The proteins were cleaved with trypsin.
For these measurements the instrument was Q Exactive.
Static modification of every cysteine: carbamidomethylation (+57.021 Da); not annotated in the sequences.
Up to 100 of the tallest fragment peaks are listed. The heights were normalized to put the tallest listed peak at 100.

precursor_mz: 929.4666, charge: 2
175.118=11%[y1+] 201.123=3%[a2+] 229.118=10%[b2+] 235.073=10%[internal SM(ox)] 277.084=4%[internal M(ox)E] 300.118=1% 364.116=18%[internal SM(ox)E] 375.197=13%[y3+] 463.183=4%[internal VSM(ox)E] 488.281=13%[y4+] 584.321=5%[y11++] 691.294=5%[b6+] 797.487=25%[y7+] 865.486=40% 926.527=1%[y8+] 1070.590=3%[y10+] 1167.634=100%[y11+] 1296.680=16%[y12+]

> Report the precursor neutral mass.
1856.919 Da, from (m/z − 1.00728) × 2.

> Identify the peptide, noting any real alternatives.
EVVSM(ox)EPGSEPVIIAER [near certain]

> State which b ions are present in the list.
b2 and b6.

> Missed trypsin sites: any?
Count: 0.

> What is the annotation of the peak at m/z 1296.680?
Ion y12+ is the peak at m/z 1296.680: the last 12 residues (EPGSEPVIIAER), charge 1+.

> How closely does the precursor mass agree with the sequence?
Error -0.2 ppm vs. calculated m/z 929.4668.